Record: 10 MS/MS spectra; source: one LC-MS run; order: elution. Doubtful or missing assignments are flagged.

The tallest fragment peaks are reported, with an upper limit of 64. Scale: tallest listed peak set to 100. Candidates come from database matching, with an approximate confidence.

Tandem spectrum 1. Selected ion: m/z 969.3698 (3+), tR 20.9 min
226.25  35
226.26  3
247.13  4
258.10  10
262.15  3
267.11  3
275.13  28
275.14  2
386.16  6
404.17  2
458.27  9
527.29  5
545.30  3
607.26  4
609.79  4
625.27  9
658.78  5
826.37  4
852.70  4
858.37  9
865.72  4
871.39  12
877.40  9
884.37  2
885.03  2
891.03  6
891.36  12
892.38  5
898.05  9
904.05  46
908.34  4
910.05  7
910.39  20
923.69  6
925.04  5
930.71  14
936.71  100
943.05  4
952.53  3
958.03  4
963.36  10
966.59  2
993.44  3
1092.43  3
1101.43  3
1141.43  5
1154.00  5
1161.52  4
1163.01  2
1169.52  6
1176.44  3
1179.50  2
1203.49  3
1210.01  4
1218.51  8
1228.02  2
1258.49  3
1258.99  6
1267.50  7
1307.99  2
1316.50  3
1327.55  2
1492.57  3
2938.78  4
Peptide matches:
* HHES(ph)EYGTTHSEDRS(ph)PRDS(ph)PVSR	low
* HHESEYGTTHS(ph)EDRS(ph)PRDS(ph)PVSR	very low
* HHESEYGT(ph)THSEDRS(ph)PRDS(ph)PVSR	very low
* HHESEYGTT(ph)HSEDRS(ph)PRDS(ph)PVSR	very low
Fragment matches for the leading candidate: 262.15 -> y2, 458.27 -> y4, 625.27 -> y5, 993.44 -> y8, 658.78 -> y10++, 1316.50 -> y21++, 923.69 -> y22+++, 275.13 -> b2, 404.17 -> b3, 1141.43 -> b18++, 527.29 -> y5-H3PO4, 607.26 -> y5-H2O, 609.79 -> y10-H3PO4++, 1267.50 -> y21-H3PO4++, 1307.99 -> y21-NH3++, 386.16 -> b3-H2O, 1492.57 -> b13-H3PO4, 908.34 -> b15-H3PO4++, 1092.43 -> b18-H3PO4++, 247.13 -> a2, 936.71 -> parent-H3PO4+++, 963.36 -> parent-H2O+++, 267.11 -> int HE

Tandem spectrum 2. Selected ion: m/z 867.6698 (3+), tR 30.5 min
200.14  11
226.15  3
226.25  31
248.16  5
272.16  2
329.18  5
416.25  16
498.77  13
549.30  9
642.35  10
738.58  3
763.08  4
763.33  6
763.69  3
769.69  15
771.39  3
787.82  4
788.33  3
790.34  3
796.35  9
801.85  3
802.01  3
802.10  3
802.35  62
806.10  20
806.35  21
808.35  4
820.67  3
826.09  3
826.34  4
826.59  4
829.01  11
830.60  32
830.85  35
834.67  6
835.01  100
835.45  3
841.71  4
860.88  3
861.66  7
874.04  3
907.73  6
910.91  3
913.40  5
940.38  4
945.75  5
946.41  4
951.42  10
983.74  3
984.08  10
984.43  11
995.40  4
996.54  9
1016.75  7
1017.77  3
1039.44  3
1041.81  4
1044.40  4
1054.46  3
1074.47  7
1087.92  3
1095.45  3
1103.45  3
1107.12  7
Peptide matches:
* AKES(ph)ASES(ph)ES(ph)EETPKEPEPATK	very low
* AKESAS(ph)ES(ph)ES(ph)EETPKEPEPATK	very low
* AKES(ph)AS(ph)ESES(ph)EETPKEPEPATK	very low
* AKES(ph)AS(ph)ES(ph)ESEETPKEPEPATK	very low
Fragment matches for the leading candidate: 248.16 -> y2, 416.25 -> y4, 642.35 -> y6, 771.39 -> y7, 996.54 -> y9, 498.77 -> y9++, 549.30 -> y10++, 200.14 -> b2, 329.18 -> b3, 860.88 -> y15-H3PO4++, 1087.92 -> y19-H3PO4++, 1044.40 -> b18-H3PO4++, 835.01 -> parent-H3PO4+++, 861.66 -> parent-H2O+++

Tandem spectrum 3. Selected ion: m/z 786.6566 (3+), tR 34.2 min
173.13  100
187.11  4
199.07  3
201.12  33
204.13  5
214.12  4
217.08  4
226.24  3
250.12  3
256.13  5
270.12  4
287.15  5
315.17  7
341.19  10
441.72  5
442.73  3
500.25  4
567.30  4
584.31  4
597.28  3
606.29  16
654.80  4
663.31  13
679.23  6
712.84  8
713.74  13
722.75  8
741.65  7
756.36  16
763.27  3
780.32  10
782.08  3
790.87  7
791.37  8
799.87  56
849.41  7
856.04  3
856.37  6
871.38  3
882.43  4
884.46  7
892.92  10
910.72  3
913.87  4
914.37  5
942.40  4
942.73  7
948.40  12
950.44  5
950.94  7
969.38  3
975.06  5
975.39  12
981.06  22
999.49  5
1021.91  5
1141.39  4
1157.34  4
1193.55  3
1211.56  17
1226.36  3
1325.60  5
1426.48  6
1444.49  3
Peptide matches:
* QWSESSNSTEATS(ph)PAM(ox)SPAHR as its M+1 isotope	very low
* QWSES(ph)SNSTEATSPAM(ox)SPAHR as its M+1 isotope	very low
Fragment matches for the leading candidate: 567.30 -> y5, 882.43 -> y8, 441.72 -> y8++, 913.87 -> y17++, 1021.91 -> y19++, 969.38 -> y18-H2O++, 287.15 -> a2, 780.32 -> parent-H2O+++, 914.37 -> y17++ M+1

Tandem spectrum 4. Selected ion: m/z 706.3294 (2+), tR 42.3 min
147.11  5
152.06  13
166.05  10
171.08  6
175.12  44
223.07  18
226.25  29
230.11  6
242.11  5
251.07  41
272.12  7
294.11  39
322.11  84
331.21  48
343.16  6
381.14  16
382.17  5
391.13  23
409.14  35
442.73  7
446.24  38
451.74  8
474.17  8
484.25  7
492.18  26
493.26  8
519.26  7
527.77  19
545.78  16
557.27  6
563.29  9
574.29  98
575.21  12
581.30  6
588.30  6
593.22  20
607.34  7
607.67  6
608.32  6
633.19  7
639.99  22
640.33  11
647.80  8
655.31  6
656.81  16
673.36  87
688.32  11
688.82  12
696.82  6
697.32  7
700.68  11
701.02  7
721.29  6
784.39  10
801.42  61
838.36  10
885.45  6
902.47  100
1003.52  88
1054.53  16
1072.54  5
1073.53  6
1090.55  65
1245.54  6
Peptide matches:
* C(triox)VASTTQVQDGVR	high
Fragment matches: 175.12 -> y1, 331.21 -> y3, 446.24 -> y4, 574.29 -> y5, 673.36 -> y6, 801.42 -> y7, 902.47 -> y8, 451.74 -> y8++, 1003.52 -> y9, 1090.55 -> y10, 545.78 -> y10++, 581.30 -> y11++, 251.07 -> b2, 322.11 -> b3, 409.14 -> b4, 838.36 -> b8, 557.27 -> y5-NH3, 784.39 -> y7-NH3, 885.45 -> y8-NH3, 442.73 -> y8-H2O++, 493.26 -> y9-H2O++, 1072.54 -> y10-H2O, 391.13 -> b4-H2O, 492.18 -> b5-H2O, 593.22 -> b6-H2O, 721.29 -> b7-H2O, 223.07 -> a2, 294.11 -> a3, 381.14 -> a4, 697.32 -> parent-H2O++, 230.11 -> int TQ, 272.12 -> int DGV, 343.16 -> int VQD

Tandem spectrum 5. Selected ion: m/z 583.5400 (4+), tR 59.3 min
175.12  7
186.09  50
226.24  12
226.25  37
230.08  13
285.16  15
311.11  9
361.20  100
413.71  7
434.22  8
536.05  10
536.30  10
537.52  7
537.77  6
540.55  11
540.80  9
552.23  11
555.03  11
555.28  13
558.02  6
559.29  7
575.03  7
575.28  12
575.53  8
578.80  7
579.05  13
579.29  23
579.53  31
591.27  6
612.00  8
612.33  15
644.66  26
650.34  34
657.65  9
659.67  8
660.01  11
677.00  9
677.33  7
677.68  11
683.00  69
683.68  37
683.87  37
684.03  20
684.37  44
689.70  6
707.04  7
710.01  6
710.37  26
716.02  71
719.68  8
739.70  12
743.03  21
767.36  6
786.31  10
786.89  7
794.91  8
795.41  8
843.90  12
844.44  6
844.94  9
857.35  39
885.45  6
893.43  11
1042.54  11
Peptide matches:
* NAVNN(deam)RKS(ph)PARPEILNDWR	very low
* NAVN(deam)NRKS(ph)PARPEILNDWR	very low
Fragment matches for the leading candidate: 175.12 -> y1, 361.20 -> y2, 1042.54 -> y8, 683.87 -> y11++, 767.36 -> y12++, 683.00 -> y16+++, 716.02 -> y17+++, 739.70 -> y18+++, 555.03 -> y18++++, 186.09 -> b2, 285.16 -> b3, 657.65 -> b17+++, 719.68 -> b18+++, 434.22 -> b8-H3PO4++, 579.29 -> parent-NH3++++, 555.28 -> y18++++ M+1, 579.53 -> parent-NH3++++ M+1, 684.37 -> y11++ M+1

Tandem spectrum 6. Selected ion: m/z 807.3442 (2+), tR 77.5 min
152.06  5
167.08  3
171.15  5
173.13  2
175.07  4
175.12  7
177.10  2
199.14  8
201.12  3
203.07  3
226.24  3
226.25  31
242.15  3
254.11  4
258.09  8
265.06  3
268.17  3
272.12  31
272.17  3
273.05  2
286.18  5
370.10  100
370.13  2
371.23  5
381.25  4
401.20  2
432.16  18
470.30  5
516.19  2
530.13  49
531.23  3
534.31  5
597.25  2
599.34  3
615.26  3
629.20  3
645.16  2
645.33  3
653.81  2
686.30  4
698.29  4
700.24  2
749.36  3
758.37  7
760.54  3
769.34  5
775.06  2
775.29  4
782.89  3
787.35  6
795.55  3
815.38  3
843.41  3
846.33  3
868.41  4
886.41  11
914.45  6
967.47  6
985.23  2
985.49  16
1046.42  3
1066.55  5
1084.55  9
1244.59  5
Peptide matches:
* VVSLAEEDAAVC(cam)PS(ph)S	moderate
* VVSLAEEDAAVC(cam)PSS(ph)	very low
Fragment matches for the leading candidate: 273.05 -> y2, 370.10 -> y3, 530.13 -> y4, 629.20 -> y5, 700.24 -> y6, 199.14 -> b2, 286.18 -> b3, 470.30 -> b5, 599.34 -> b6, 843.41 -> b8, 914.45 -> b9, 985.49 -> b10, 1084.55 -> b11, 1244.59 -> b12, 175.07 -> y2-H3PO4, 272.12 -> y3-H3PO4, 432.16 -> y4-H3PO4, 531.23 -> y5-H3PO4, 268.17 -> b3-H2O, 381.25 -> b4-H2O, 967.47 -> b10-H2O, 1066.55 -> b11-H2O, 171.15 -> a2, 173.13 -> int SL-CO, 201.12 -> int SL, 242.15 -> int AAV, 258.09 -> int C(cam)P, 265.06 -> int PS(ph), 371.23 -> int VSLA, 401.20 -> int SLAE

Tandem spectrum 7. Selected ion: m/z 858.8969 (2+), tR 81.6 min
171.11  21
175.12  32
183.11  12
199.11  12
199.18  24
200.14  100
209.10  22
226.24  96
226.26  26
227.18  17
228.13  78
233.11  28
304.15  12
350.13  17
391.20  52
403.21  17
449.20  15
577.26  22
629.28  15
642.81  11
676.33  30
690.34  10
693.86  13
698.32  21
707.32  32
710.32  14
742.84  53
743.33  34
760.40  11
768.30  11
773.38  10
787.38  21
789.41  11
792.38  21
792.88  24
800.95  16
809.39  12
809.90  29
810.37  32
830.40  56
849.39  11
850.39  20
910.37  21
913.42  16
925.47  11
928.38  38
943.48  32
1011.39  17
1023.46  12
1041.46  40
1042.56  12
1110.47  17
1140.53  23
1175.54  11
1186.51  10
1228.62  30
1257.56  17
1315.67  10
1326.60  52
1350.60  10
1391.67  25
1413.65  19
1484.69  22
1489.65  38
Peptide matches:
* NLYGEVIGT(ph)RTEAVD	high
* NLYGEVIGTRT(ph)EAVD	very low
Fragment matches for the leading candidate: 233.11 -> y2, 304.15 -> y3, 690.34 -> y6, 928.38 -> y8, 1041.46 -> y9, 1140.53 -> y10, 1326.60 -> y12, 1489.65 -> y13, 228.13 -> b2, 391.20 -> b3, 577.26 -> b5, 676.33 -> b6, 789.41 -> b7, 642.81 -> b11++, 1413.65 -> b12, 707.32 -> b12++, 1484.69 -> b13, 742.84 -> b13++, 792.38 -> b14++, 773.38 -> y7-H3PO4, 830.40 -> y8-H3PO4, 910.37 -> y8-H2O, 943.48 -> y9-H3PO4, 1023.46 -> y9-H2O, 1042.56 -> y10-H3PO4, 1228.62 -> y12-H3PO4, 792.88 -> y14-H2O++, 1315.67 -> b12-H3PO4, 698.32 -> b12-H2O++, 693.86 -> b13-H3PO4++, 200.14 -> a2, 809.90 -> parent-H3PO4++, 850.39 -> parent-NH3++, 171.11 -> int IG, 350.13 -> int YGE, 449.20 -> int YGEV

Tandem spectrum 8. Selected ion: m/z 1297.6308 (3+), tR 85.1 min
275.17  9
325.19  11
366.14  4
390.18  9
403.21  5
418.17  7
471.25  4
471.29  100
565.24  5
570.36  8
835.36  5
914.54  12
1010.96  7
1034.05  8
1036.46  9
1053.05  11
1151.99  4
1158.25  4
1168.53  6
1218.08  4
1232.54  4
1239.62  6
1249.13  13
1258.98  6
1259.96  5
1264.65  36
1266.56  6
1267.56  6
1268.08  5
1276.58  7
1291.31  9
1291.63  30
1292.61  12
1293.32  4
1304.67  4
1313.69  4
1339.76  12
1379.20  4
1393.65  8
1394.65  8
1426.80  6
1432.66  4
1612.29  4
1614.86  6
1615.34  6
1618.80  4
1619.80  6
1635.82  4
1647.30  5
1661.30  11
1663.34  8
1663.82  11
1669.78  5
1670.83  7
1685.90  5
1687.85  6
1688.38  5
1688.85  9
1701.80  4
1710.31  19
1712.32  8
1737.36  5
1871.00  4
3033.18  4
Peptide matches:
* SSGWFGGGATEEVKPKS(ph)PHSVEESPQSLGSTVVPVQK as its M+1 isotope	high
Fragment matches: 275.17 -> y2, 471.29 -> y4, 570.36 -> y5, 914.54 -> y9, 1339.76 -> y13, 1426.80 -> y14, 1871.00 -> y18, 1053.05 -> y20++, 1249.13 -> y23++, 1663.34 -> y32++, 418.17 -> b4, 565.24 -> b5, 1393.65 -> b14, 1618.80 -> b16, 1232.54 -> b23++, 1710.31 -> b33++, 1304.67 -> y24-NH3++, 1687.85 -> y33-H3PO4++, 1267.56 -> b24-NH3++, 1661.30 -> b33-H3PO4++, 1701.80 -> b33-NH3++, 390.18 -> a4, 1264.65 -> parent-H3PO4+++, 1291.31 -> parent-H2O+++, 1291.63 -> parent-NH3+++, 325.19 -> int PVQ, 1394.65 -> b14 M+1, 1619.80 -> b16 M+1

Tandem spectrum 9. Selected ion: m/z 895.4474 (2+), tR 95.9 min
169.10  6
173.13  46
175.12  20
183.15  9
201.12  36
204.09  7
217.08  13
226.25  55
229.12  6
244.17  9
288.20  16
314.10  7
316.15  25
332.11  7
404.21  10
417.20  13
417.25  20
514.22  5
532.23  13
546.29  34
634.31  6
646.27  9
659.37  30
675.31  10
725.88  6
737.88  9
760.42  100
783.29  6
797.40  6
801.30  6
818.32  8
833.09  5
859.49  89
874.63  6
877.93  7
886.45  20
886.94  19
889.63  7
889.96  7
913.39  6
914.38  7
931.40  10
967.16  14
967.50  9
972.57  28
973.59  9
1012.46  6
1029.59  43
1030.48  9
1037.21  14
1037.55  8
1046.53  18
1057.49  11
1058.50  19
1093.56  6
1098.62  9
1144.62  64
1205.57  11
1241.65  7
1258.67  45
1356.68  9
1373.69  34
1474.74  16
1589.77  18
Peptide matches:
* SLDTDNN(deam)GIVTLEELR	very high
Fragment matches: 175.12 -> y1, 288.20 -> y2, 417.25 -> y3, 546.29 -> y4, 659.37 -> y5, 760.42 -> y6, 859.49 -> y7, 972.57 -> y8, 1029.59 -> y9, 1144.62 -> y10, 1258.67 -> y11, 1373.69 -> y12, 1474.74 -> y13, 737.88 -> y13++, 1589.77 -> y14, 201.12 -> b2, 316.15 -> b3, 417.20 -> b4, 532.23 -> b5, 646.27 -> b6, 818.32 -> b8, 931.40 -> b9, 1030.48 -> b10, 514.22 -> b5-H2O, 801.30 -> b8-NH3, 913.39 -> b9-H2O, 914.38 -> b9-NH3, 1012.46 -> b10-H2O, 173.13 -> a2, 886.45 -> parent-H2O++, 886.94 -> parent-NH3++, 217.08 -> int DT, 229.12 -> int LD, 314.10 -> int DTD-H2O, 332.11 -> int DTD

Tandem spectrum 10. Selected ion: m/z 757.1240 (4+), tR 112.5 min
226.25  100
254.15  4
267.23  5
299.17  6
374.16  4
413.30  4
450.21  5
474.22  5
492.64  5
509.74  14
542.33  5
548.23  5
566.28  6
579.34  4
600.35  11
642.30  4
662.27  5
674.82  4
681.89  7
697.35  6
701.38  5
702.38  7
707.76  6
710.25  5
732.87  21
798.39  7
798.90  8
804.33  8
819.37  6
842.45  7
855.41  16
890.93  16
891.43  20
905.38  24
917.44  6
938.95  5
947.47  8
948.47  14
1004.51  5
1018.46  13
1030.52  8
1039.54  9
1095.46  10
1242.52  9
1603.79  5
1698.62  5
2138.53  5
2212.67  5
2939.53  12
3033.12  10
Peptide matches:
* ATSNIC(cam)TAQALLANMAAM(ox)YAVYHGPAGLK as its M+1 isotope	high
Fragment matches: 542.33 -> y6, 842.45 -> y8, 697.35 -> y13++, 732.87 -> y14++, 798.39 -> y15++, 855.41 -> y16++, 890.93 -> y17++, 947.47 -> y18++, 1039.54 -> y20++, 374.16 -> b4, 819.37 -> b8, 1018.46 -> b10, 938.95 -> y18-NH3++, 299.17 -> int LAN, 891.43 -> y17++ M+1

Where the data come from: The sample analysed here came from Arabidopsis thaliana. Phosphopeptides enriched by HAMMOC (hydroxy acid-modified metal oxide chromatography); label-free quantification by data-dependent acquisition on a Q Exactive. The sample: strain: Col-0; genotype: wild type; material: shoot; treatment: abscisic acid (ABA); dose: 50 µM; time: 90 min; extract: phosphopeptide enrichment (HAMMOC). The proteins had been digested by trypsin. Instrument used: Q Exactive. Fragmentation used: HCD.